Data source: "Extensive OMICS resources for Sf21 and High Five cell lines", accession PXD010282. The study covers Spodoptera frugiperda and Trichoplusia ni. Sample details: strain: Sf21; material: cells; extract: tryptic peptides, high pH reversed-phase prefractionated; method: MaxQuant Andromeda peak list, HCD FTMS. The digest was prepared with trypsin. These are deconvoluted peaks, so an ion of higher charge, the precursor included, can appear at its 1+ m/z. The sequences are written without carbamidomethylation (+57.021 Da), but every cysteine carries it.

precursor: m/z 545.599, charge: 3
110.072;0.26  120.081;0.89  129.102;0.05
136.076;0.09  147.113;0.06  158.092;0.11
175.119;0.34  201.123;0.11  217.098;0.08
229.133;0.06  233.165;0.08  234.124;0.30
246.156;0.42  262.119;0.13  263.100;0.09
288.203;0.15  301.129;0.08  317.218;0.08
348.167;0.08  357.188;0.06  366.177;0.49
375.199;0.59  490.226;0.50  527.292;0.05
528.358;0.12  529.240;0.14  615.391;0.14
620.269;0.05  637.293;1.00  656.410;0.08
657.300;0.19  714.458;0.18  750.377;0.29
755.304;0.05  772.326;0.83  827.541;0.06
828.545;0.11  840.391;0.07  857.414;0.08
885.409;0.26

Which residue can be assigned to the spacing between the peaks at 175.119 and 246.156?
The distance between the peaks is 71.037, which fits the residue mass of alanine (A), 71.037.

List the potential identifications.
#1 DIHYQDLLFDEAR (firm)

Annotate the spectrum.
m/z 110.072: imm H
m/z 120.081: imm F
m/z 136.076: imm Y
m/z 158.092: y1-17
m/z 175.119: y1
m/z 201.123: a2
m/z 229.133: y2-17
m/z 246.156: y2
m/z 301.129: internal-HY
m/z 348.167: b3-18
m/z 357.188: y3-18
m/z 366.177: b3
m/z 375.199: y3
m/z 490.226: y4
m/z 529.240: b4
m/z 620.269: y5-17
m/z 637.293: y5
m/z 657.300: b5
m/z 750.377: y6
m/z 755.304: b6-17
m/z 772.326: b6
m/z 857.414: a7
m/z 885.409: b7

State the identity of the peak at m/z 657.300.
The peak at m/z 657.300 comes from b5, that is, the first 5 residues (DIHYQ), charge 1+.

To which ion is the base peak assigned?
Peak at m/z 637.293, assigned y5: the last 5 residues (FDEAR), charge 1+.

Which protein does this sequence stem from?
Coiled-coil domain-containing protein 174 (LOC118278235, A0A9R0ERG0, Spodoptera frugiperda), residues 234 to 246 (shared; other genes: 2).

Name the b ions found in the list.
b3, b4, b5, b6 and b7.